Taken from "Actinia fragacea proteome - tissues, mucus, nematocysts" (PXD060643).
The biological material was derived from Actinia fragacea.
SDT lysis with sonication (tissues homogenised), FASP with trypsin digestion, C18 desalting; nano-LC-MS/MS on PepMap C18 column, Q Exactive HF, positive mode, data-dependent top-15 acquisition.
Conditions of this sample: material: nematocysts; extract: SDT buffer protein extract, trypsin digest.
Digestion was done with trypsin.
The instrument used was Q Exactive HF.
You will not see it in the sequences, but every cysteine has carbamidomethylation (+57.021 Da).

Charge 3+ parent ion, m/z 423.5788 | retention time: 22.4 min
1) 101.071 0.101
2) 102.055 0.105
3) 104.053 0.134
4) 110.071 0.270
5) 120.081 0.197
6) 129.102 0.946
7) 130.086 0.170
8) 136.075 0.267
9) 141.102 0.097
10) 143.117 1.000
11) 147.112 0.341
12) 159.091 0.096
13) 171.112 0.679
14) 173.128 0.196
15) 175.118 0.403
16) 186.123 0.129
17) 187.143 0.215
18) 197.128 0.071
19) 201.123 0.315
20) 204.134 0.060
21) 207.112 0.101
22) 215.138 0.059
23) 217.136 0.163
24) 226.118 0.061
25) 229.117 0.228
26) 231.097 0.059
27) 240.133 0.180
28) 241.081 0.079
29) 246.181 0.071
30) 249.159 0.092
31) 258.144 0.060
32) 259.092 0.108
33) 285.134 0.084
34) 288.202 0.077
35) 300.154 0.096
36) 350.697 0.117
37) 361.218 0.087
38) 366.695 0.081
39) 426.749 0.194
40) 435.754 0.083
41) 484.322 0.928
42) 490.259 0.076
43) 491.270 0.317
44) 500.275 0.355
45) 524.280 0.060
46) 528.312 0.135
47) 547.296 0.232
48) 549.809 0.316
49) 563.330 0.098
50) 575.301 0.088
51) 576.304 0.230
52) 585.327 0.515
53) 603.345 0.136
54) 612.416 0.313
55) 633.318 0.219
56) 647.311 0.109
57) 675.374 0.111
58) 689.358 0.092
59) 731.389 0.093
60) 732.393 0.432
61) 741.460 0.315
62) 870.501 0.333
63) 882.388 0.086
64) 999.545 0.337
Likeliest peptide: VAVEEQ(deam)KPVIR [0.99]
Mods: deamidation on Q6; Elemental formula: C56H97N15O18; Monoisotopic mass: 1267.7136 Da; Precursor mass error: +0.8 ppm; Share of listed intensity explained: 51%; Backbone bonds with an ion: 9 of 10; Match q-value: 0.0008; Source protein: Uncharacterized protein LOC116306924 isoform X3 (LOC116306924, A0A6P8J0F4); Location: 451-461; Residues the ladder does not order: P8-V9
Matched peaks:
  102.055 imm. E
  143.117 a2+
  171.112 b2+
  175.118 y1+
  197.128 int(PV)
  201.123 int(VE-CO)
  229.117 int(VE)
  231.097 int(EE-CO)
  241.081 int(EE-H2O)
  258.144 int(Q(deam)K)
  259.092 int(EE)
  288.202 y2+
  300.154 int(AVE)
  426.749 y7-H2O++
  435.754 y7++
  484.322 y4+
  500.275 y8++
  549.809 y9++
  585.327 y10++
  612.416 y5+
  741.460 y6+
  870.501 y7+
  999.545 y8+